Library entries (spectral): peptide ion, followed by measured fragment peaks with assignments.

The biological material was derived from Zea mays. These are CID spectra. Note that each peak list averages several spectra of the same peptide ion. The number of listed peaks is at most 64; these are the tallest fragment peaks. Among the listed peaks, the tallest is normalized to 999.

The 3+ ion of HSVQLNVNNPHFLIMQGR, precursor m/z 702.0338
226.09 <150>
491.23 <188> = y(4)
549.79 <246> = y(9)^2
550.29 <445>
565.30 <228> = b(5)
604.31 <167> = y(5)
620.80 <247> = b(11)^2
663.83 <131> = y(11)^2
679.34 <184> = b(6)
685.36 <85>
690.68 <130>
694.34 <155> = b(12)^2
694.83 <143>
696.02 <688> = precursor-18^3
696.35 <999> = precursor-17^3
717.40 <462> = y(6)
721.41 <72>
738.34 <132>
762.36 <133>
770.39 <236> = y(13)^2
864.47 <826> = y(7)
890.96 <256> = y(15)^2
894.47 <78>
909.50 <168>
941.00 <518>
975.51 <146> = y(17)-17^2
984.51 <244>
990.47 <76>
1006.49 <272> = b(9)
1098.57 <257> = y(9)
Match probability: 99%